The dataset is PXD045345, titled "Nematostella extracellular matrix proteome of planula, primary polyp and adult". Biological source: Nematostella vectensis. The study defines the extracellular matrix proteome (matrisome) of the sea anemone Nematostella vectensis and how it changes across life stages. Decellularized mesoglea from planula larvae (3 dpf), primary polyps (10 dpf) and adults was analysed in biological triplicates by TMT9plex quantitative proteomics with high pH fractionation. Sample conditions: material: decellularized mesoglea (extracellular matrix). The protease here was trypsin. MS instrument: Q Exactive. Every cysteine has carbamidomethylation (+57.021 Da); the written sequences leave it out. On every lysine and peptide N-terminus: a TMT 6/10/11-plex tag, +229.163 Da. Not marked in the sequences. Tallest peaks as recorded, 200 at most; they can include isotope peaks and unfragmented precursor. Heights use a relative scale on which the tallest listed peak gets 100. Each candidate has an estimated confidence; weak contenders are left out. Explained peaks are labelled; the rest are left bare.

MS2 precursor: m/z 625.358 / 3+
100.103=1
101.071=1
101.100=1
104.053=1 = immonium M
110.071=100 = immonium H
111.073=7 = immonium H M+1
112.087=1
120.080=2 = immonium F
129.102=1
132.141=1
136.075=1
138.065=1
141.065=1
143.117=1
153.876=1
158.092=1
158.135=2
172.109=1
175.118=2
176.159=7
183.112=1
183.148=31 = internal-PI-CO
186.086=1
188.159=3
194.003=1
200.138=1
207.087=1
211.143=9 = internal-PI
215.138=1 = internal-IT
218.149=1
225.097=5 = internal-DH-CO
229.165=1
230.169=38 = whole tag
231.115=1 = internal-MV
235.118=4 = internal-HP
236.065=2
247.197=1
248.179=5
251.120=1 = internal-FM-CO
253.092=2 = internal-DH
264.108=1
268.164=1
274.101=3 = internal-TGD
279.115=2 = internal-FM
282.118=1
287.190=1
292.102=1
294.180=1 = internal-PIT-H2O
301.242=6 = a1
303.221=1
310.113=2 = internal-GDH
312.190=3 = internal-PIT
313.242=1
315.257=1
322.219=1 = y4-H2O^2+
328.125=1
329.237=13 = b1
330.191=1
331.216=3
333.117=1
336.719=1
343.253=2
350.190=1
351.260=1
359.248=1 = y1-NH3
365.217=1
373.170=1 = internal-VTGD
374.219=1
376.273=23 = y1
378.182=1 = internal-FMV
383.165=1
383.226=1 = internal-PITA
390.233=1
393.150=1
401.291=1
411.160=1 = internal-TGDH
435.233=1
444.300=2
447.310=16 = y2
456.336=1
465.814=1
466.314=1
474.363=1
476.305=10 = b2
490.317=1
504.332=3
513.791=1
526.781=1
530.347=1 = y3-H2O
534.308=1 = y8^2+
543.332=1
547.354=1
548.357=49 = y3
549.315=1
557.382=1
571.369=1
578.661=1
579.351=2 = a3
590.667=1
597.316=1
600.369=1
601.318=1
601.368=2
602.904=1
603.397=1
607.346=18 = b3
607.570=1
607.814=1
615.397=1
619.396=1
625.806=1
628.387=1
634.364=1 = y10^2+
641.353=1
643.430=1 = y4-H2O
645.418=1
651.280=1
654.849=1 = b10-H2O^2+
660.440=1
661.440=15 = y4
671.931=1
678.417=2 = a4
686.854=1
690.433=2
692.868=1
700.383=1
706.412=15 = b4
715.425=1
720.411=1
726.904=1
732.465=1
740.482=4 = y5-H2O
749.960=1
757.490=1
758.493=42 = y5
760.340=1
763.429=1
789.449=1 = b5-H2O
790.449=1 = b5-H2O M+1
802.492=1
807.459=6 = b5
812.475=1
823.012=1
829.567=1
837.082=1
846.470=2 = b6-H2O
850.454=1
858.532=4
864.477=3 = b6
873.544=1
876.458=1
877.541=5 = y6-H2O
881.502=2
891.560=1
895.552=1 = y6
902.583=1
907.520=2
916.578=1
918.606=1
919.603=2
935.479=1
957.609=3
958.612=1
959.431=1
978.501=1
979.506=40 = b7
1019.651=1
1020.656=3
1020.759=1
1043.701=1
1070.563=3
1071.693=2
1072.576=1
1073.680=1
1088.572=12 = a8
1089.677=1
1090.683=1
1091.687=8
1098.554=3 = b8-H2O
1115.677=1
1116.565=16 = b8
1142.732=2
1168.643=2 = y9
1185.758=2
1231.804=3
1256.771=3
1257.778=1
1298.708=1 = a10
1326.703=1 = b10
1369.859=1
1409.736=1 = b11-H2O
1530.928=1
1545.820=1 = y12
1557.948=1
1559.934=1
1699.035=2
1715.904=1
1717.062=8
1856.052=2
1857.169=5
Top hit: VFMVTGDHPITAK
Est. probability: 0.99
Modifications: only the fixed ones
Chemical formula: C80[13C]8H142N18[15N]2O22S
Calculated mass: 1873.0537 Da
Bonds covered: 12 of 12
Protein match: Sodium/potassium-transporting ATPase subunit alpha (NEMVEDRAFT_v1g245490, A7SII2)
Protein positions: 649-661
Taxon: Nematostella vectensis
Precursor neutral mass: 1873.052 Da
Order taken from the database: none